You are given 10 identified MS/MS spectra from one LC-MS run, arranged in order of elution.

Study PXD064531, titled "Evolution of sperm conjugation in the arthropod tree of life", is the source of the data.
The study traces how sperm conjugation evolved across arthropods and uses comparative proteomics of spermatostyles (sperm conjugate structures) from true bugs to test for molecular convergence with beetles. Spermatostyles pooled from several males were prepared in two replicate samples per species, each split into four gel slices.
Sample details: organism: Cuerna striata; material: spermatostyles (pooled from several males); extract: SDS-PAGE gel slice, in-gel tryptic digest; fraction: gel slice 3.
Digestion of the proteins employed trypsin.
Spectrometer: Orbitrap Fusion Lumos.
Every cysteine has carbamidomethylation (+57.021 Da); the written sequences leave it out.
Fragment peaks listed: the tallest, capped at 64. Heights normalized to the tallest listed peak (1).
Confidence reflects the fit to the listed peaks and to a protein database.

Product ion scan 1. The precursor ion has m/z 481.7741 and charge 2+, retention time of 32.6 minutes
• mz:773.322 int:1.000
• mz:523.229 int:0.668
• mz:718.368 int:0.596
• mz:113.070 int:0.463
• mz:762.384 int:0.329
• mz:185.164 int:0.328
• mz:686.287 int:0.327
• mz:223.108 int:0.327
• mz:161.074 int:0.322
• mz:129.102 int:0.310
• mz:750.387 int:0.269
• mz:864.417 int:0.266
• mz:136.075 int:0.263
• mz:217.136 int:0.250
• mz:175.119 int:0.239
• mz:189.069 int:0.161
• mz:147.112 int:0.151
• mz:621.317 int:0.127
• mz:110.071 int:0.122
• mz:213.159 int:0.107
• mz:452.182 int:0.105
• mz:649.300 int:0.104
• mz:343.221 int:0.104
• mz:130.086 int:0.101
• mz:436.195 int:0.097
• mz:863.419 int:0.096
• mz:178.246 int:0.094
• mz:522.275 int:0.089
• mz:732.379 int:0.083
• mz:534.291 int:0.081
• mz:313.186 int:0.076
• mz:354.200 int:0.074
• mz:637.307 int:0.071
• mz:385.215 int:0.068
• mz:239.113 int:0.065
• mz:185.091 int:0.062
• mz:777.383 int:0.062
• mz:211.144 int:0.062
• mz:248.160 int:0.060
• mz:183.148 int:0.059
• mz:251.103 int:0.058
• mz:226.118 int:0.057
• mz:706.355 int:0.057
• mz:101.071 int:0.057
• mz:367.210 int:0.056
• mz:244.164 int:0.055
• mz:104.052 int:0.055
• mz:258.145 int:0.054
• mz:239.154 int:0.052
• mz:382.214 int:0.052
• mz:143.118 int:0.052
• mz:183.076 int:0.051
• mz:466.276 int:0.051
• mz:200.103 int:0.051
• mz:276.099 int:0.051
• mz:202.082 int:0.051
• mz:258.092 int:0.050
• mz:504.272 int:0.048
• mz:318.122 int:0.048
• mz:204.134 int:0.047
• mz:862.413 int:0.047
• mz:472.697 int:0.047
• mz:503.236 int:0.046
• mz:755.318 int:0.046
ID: VILDHHTK (very high, 99%)
Intensity explained: 20%
Residues whose order the peaks leave open: V1-I2
Marked peaks: 147.112: y1, 248.160: y2, 385.215: y3, 522.275: y4, 637.307: y5, 750.387: y6, 213.159: b2, 129.102: y1-H2O, 130.086: y1-NH3, 367.210: y3-H2O, 504.272: y4-H2O, 732.379: y6-H2O, 185.164: a2, 110.071: immonium H
Apparently also in the isolation window: GMSYSTCR/2 at m/z 481.20, with 175.119: y1, 189.069: b2, 276.099: b3, 436.195: y3, 523.229: y4, 686.287: y5, 773.322: y6

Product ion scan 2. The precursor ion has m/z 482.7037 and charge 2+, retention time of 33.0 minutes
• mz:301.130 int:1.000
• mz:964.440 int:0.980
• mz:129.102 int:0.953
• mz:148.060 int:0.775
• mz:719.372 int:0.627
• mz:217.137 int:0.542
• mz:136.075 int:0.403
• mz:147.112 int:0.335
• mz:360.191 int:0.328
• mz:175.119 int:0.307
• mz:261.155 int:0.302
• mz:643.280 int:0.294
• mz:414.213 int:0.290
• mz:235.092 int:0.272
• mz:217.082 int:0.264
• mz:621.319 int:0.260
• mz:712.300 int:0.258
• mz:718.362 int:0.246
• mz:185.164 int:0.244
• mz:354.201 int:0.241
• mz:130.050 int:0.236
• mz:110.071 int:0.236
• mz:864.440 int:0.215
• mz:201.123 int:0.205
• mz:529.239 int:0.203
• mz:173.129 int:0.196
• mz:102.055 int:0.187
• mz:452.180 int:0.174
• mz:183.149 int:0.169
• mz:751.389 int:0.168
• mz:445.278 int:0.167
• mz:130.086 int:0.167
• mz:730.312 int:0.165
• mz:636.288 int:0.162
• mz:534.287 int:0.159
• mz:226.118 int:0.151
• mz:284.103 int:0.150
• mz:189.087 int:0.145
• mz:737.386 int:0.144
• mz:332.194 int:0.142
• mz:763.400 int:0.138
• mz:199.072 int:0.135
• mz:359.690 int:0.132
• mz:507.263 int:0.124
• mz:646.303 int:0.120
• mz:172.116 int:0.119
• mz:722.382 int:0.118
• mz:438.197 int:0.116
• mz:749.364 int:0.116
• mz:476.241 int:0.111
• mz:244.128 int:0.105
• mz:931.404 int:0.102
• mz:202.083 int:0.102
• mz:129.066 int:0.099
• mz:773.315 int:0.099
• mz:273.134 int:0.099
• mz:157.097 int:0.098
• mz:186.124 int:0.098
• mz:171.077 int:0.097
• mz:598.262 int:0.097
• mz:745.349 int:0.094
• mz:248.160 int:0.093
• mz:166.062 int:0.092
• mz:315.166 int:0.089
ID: YHIDNSSE (very high, 99%)
Intensity explained: 31%
Residues whose order the peaks leave open: Y1-H2
Marked peaks: 148.060: y1, 235.092: y2, 301.130: b2, 414.213: b3, 529.239: b4, 643.280: b5, 730.312: b6, 130.050: y1-H2O, 217.082: y2-H2O, 712.300: b6-H2O, 273.134: a2, 102.055: immonium E, 110.071: immonium H, 136.075: immonium Y

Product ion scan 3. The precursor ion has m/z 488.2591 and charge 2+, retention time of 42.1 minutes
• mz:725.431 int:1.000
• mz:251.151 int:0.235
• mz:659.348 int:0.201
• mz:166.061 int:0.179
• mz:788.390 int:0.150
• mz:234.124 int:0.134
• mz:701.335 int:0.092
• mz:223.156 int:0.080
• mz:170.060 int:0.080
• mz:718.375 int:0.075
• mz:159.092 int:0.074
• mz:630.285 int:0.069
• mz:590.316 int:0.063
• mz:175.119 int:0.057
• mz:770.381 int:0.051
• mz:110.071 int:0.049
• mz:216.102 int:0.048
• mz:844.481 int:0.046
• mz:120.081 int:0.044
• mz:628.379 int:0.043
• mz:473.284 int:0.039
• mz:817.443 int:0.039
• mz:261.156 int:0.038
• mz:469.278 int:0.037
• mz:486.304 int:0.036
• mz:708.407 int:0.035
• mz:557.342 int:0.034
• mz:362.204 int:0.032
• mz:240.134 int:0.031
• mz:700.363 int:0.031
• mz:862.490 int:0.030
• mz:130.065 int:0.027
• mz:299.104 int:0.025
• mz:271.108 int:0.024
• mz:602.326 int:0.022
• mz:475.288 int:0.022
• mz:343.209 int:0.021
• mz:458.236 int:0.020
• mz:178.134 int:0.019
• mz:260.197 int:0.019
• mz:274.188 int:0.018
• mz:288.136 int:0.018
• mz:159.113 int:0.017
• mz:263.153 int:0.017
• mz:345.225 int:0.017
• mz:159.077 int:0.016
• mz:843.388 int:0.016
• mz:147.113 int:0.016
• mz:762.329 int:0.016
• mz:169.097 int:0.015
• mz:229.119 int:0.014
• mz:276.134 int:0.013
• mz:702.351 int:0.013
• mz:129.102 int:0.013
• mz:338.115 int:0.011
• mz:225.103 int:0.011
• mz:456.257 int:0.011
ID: ASVQDITGGK (high, 90%)
Intensity explained: 10%
Residues whose order the peaks leave open: A1-S2
Marked peaks: 147.113: y1, 261.156: y3, 362.204: y4, 475.288: y5, 590.316: y6, 718.375: y7, 817.443: y8, 159.077: b2, 129.102: y1-H2O, 700.363: y7-H2O, 240.134: b3-H2O
Apparently also in the isolation window: WEGEQAVR/2 at m/z 487.74, with 175.119: y1, 274.188: y2, 345.225: y3, 473.284: y4, 602.326: y5, 659.348: y6, 788.390: y7

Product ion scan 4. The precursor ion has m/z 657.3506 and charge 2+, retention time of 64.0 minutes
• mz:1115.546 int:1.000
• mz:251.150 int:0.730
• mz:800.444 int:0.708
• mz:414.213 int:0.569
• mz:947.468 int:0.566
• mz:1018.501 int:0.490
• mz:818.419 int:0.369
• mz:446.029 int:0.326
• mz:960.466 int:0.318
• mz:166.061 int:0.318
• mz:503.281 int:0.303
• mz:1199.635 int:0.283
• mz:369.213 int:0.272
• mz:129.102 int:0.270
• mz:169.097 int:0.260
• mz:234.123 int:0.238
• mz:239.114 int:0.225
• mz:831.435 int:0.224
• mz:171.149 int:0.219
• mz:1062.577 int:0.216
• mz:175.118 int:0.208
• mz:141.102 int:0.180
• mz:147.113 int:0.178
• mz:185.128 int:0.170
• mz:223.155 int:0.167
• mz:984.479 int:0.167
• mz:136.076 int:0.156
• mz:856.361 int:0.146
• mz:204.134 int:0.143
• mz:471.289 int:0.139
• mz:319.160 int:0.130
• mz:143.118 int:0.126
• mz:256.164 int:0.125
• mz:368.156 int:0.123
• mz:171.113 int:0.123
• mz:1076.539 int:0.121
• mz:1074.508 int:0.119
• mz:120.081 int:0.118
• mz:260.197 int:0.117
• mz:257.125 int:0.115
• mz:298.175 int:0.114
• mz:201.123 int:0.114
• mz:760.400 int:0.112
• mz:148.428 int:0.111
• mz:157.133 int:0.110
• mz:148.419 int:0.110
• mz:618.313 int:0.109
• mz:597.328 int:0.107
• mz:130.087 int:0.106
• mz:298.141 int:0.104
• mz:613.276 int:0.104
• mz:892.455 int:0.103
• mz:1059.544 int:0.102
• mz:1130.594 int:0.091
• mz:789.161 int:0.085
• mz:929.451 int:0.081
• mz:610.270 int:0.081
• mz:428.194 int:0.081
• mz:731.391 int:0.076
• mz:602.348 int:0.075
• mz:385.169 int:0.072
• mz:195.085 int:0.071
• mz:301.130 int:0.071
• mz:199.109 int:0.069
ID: VVPAESLDNELK (very high, 99%)
Intensity explained: 31%
Residues whose order the peaks leave open: N9-E10
Marked peaks: 147.113: y1, 260.197: y2, 503.281: y4, 618.313: y5, 731.391: y6, 818.419: y7, 947.468: y8, 1018.501: y9, 1115.546: y10, 129.102: y1-H2O, 130.087: y1-NH3, 929.451: y8-H2O, 171.149: a2, 298.141: int. PAE, 385.169: int. PAES

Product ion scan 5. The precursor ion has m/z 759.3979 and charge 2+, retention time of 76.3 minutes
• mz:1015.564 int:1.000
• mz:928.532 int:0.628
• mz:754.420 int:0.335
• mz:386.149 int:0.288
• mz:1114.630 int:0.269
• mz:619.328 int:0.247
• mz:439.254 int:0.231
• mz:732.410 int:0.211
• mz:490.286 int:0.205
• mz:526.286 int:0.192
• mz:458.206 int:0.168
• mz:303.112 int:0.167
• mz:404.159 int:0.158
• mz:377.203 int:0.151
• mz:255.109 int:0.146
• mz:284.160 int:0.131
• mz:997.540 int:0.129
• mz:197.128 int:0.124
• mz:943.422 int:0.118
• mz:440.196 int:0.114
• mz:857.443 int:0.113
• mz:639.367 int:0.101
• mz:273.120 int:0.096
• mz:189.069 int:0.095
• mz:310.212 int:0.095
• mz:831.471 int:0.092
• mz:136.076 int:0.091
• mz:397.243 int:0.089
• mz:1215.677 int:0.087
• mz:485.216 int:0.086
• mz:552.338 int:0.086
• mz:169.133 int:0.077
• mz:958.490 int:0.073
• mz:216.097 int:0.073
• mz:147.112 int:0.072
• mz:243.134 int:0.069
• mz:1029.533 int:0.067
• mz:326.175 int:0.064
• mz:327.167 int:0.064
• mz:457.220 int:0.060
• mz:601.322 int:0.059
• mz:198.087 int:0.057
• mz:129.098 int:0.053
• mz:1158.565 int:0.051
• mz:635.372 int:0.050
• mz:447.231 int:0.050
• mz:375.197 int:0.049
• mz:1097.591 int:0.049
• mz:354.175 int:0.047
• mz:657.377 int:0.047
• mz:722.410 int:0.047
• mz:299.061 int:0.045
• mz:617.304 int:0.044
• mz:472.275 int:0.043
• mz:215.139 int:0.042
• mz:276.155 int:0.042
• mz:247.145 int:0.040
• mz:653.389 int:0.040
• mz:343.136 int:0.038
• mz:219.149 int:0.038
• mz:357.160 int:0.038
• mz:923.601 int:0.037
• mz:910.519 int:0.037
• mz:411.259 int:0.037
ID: MGNTVSPVIELTEK (very high, 99%)
Intensity explained: 67%
Residues whose order the peaks leave open: M1-G2, P7-V8
Marked peaks: 147.112: y1, 276.155: y2, 377.203: y3, 490.286: y4, 619.328: y5, 732.410: y6, 928.532: y8, 1015.564: y9, 1114.630: y10, 1215.677: y11, 189.069: b2, 303.112: b3, 404.159: b4, 472.275: y4-H2O, 601.322: y5-H2O, 910.519: y8-H2O, 386.149: b4-H2O, 485.216: b5-H2O, 169.133: int. PV-CO, 197.128: int. PV, 198.087: int. NT-H2O, 215.139: int. LT, 216.097: int. NT, 243.134: int. IE, 255.109: int. GNT-H2O, 273.120: int. GNT, 284.160: int. VSP, 310.212: int. PVI, 397.243: int. SPVI, 439.254: int. PVIE, 552.338: int. PVIEL, 653.389: int. PVIELT

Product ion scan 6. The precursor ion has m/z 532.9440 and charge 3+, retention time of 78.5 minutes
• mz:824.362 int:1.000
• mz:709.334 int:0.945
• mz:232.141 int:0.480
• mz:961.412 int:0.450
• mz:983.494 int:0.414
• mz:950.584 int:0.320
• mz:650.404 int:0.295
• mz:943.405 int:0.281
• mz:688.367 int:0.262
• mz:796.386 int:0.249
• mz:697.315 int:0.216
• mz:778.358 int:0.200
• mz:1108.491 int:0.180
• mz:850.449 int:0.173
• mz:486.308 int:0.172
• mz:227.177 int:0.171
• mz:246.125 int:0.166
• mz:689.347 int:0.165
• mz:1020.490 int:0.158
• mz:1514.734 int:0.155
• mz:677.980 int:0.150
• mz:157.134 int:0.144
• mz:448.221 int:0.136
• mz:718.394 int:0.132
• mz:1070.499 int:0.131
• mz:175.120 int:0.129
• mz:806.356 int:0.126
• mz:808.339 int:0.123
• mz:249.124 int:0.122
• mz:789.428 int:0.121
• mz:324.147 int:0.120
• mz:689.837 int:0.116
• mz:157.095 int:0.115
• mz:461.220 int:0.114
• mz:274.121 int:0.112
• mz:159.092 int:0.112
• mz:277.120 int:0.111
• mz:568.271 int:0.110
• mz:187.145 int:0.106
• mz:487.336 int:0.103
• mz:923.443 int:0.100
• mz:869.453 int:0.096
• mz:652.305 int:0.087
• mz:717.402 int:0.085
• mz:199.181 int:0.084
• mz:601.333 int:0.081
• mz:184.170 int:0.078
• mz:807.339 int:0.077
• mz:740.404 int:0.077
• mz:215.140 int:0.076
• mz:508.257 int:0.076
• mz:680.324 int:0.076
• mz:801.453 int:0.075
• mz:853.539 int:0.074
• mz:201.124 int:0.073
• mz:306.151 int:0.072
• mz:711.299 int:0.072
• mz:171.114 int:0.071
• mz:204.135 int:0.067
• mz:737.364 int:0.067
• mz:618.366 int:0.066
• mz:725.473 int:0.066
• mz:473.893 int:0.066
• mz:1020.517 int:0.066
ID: HWPFEVISDGGKPK (high, 90%)
Intensity explained: 13%
Residues whose order the peaks leave open: H1-W2, P3-F4, G10-K14
Marked peaks: 486.308: y5, 601.333: y6, 688.367: y7, 801.453: y8, 324.147: b2, 568.271: b4, 697.315: b5, 796.386: b6, 159.092: immonium W

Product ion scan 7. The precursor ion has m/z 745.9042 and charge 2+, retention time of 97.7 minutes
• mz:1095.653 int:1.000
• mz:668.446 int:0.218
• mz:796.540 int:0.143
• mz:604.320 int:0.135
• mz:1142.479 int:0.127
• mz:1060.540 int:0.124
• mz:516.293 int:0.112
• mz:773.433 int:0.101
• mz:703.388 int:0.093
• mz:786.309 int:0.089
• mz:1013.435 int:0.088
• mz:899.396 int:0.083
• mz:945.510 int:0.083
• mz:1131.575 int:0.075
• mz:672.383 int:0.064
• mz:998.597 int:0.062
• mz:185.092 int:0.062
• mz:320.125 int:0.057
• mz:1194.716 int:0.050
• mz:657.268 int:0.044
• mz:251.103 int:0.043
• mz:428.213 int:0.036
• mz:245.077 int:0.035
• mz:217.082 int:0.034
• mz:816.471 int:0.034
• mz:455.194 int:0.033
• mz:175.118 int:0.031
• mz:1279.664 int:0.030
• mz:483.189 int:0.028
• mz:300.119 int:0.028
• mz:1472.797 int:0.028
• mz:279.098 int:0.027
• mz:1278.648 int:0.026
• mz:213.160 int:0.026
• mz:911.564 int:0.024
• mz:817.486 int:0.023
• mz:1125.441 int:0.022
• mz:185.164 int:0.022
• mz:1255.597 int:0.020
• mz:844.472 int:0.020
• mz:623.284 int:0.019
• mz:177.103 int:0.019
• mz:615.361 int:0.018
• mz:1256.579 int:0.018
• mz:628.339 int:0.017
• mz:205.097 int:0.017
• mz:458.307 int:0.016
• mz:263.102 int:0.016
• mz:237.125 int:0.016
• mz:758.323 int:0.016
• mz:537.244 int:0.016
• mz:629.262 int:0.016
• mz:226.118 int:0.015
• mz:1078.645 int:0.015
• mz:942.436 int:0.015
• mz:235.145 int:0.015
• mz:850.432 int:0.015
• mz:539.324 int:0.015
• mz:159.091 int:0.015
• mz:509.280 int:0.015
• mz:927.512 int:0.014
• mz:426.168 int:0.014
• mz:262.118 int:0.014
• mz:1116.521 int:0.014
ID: VLFADEIVPANFR (very high, 99%)
Intensity explained: 18%
Residues whose order the peaks leave open: V1-L2, P9-F12
Marked peaks: 175.118: y1, 604.320: y5, 703.388: y6, 816.471: y7, 945.510: y8, 1060.540: y9, 1131.575: y10, 1278.648: y11, 213.160: b2, 927.512: y8-H2O, 185.164: a2
Apparently also in the isolation window: DEFQHELNEYGFDYVPSDKPLVLAR/4 at m/z 746.11, with 245.077: b2, 458.307: y4, 668.446: y6, 786.309: b6, 796.540: y7, 911.564: y8, 998.597: y9, 1013.435: b8, 1095.653: y10, 1142.479: b9, 1194.716: y11

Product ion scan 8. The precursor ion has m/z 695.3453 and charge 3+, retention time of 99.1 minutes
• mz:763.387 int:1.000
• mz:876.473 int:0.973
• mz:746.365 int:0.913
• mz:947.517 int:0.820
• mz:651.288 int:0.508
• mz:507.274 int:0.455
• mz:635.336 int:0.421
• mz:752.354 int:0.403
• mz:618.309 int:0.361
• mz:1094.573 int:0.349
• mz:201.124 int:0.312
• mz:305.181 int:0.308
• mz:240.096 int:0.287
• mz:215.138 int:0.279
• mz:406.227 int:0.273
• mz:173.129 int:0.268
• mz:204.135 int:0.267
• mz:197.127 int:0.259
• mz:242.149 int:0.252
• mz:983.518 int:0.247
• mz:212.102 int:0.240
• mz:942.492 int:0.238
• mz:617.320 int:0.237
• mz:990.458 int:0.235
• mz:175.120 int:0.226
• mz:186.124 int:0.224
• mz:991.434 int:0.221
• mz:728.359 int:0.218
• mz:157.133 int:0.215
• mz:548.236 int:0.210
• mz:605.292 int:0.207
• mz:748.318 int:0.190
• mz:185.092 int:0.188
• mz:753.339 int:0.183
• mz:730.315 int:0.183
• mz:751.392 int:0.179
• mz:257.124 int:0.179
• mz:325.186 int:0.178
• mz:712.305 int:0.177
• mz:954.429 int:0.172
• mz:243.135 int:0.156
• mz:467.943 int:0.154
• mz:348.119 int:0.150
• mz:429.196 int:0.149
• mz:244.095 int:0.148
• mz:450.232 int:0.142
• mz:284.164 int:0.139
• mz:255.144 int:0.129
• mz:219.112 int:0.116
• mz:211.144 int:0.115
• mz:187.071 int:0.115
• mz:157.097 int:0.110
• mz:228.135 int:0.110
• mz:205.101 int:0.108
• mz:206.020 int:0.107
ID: VTTMDAELEFAIQQTTTGK (very high, 99%)
Intensity explained: 64%
Residues whose order the peaks leave open: V1-T2, T3-D5, A6-E7, L8-E9, G18-K19
Marked peaks: 204.135: y2, 305.181: y3, 406.227: y4, 507.274: y5, 635.336: y6, 763.387: y7, 876.473: y8, 947.517: y9, 1094.573: y10, 201.124: b2, 548.236: b5, 748.318: b7, 990.458: b9, 186.124: y2-H2O, 617.320: y6-H2O, 618.309: y6-NH3, 746.365: y7-NH3, 284.164: b3-H2O, 730.315: b7-H2O, 173.129: a2, 187.071: int. DA, 215.138: int. EL-CO, 219.112: int. FA, 242.149: int. IQ, 243.135: int. EL, 257.124: int. QQ, 348.119: int. TMD, 429.196: int. DAEL

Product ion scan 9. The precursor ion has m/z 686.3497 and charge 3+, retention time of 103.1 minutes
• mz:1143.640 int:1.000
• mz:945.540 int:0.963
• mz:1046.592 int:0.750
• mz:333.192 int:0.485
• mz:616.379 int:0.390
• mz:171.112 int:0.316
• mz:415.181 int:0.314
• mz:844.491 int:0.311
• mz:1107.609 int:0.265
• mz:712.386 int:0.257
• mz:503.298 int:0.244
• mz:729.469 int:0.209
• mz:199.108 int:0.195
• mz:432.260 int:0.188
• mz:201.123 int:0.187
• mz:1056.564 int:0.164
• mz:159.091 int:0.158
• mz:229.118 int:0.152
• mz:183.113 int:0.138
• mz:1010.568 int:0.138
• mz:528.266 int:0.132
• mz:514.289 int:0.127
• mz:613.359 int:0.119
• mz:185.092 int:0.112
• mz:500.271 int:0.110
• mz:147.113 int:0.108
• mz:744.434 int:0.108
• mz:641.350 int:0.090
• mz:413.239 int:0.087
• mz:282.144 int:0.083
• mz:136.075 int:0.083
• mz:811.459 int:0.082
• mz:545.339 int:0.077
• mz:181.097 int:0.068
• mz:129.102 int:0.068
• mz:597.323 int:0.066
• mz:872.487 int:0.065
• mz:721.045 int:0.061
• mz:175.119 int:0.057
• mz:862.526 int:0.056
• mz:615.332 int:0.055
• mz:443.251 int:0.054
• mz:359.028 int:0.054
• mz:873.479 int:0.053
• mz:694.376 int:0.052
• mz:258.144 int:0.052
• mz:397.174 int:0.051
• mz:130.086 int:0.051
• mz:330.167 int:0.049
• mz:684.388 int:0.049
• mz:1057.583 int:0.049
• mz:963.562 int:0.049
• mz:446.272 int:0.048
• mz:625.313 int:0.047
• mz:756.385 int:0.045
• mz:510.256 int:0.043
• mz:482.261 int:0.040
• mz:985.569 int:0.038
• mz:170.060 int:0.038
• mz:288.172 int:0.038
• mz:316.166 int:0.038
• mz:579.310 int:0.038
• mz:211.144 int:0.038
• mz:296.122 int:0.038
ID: GGEGIDDMPSILQQAVVATR (high, 90%)
Intensity explained: 9%
Residues whose order the peaks leave open: G1-I11, V17-T19
Marked peaks: 175.119: y1, 446.272: y4, 545.339: y5, 616.379: y6, 744.434: y7, 872.487: y8, 985.569: y9, 756.385: y14-NH3^2
Apparently also in the isolation window: LDPTTDILAVWK/2 at m/z 686.38, with 147.113: y1, 229.118: b2, 333.192: y2, 432.260: y3, 503.298: y4, 528.266: b5, 729.469: y6, 844.491: y7, 945.540: y8, 1046.592: y9, 1143.640: y10

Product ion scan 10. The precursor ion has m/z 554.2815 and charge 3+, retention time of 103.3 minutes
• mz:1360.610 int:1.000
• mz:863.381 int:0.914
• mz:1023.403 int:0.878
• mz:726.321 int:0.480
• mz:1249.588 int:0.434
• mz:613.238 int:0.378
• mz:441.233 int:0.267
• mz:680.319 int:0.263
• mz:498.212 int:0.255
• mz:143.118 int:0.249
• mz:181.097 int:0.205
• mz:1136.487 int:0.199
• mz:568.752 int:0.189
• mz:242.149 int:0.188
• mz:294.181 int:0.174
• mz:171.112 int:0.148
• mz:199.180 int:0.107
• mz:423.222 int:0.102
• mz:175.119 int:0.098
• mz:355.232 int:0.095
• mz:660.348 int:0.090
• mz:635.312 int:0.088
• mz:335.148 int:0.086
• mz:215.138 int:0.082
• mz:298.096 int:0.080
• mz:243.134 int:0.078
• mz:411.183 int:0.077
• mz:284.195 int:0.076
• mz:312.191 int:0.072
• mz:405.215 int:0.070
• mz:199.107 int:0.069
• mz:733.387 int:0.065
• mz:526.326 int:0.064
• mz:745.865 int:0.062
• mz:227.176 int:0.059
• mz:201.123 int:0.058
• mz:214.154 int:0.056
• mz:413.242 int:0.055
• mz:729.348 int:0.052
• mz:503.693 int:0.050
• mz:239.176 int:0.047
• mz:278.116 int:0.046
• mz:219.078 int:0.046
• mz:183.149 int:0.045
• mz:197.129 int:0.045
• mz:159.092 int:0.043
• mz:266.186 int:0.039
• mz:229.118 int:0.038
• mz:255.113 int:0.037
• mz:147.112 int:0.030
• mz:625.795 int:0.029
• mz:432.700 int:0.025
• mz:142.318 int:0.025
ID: GLIQLLCHLDYCR (very high, 99%)
Intensity explained: 77%
Residues whose order the peaks leave open: G1-L2
Marked peaks: 175.119: y1, 335.148: y2, 498.212: y3, 613.238: y4, 726.321: y5, 863.381: y6, 1023.403: y7, 1136.487: y8, 568.752: y8^2, 1249.588: y9, 745.865: y11^2, 171.112: b2, 284.195: b3, 503.693: y7-NH3^2, 1360.610: y10-NH3, 680.319: y10-H2O^2, 266.186: b3-H2O, 143.118: a2, 199.180: int. LI-CO, 201.123: int. LD-CO, 214.154: int. IQ-CO, 227.176: int. LI, 229.118: int. LD, 242.149: int. IQ, 298.096: int. CH, 355.232: int. LIQ, 411.183: int. LCH